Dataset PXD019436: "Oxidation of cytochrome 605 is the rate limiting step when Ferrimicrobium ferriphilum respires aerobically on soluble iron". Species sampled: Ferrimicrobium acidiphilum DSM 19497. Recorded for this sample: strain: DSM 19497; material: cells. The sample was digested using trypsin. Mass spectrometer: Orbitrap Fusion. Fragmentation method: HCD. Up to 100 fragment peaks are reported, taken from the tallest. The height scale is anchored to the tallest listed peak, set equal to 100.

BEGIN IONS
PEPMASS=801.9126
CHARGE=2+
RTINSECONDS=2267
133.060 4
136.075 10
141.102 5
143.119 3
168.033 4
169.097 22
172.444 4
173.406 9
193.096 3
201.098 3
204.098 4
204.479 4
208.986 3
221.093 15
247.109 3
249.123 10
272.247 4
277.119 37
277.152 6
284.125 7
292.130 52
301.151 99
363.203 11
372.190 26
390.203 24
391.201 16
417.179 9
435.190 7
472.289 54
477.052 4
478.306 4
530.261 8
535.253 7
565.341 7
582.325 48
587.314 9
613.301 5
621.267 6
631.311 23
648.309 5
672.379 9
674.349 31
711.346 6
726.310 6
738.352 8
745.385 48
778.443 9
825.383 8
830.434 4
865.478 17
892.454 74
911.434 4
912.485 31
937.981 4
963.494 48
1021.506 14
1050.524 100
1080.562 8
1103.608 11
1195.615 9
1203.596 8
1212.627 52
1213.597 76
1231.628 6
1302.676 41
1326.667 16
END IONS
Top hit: GYAVPSYSPVPLAPAN
Reliability: secure, 99%
Other possibilities: -
Theoretical neutral mass: 1601.8090 Da
Mass error: +1.1 ppm
Explained intensity: 40%
Cleavages seen: 10 of 15
From protein: Periplasmic oligopeptide-binding protein (oppA, A0A0D8FXN5)
Protein positions: 391-406
Measured neutral mass: 1601.811 Da
Cleavage: one end was not made by the enzyme
Stretches of unproven order: G1-Y2, P5-Y7, P9-V10, P11-L12
Peak annotations: y1 133.060, Imm-Y 136.075, a2 193.096, y2 204.098, b2 221.093, y3-NH3 284.125, b3 292.130, y3 301.151, a4 363.203, y4 372.190, b4 391.201, internal PSYS 435.190, internal PVPLA 478.306, y6 582.325, internal PSYSPV 631.311, b7 738.352, y8 778.443, b8 825.383, y9 865.478, b10 1021.506, y12-NH3 1195.615, y12 1212.627, b12 1231.628, b13 1302.676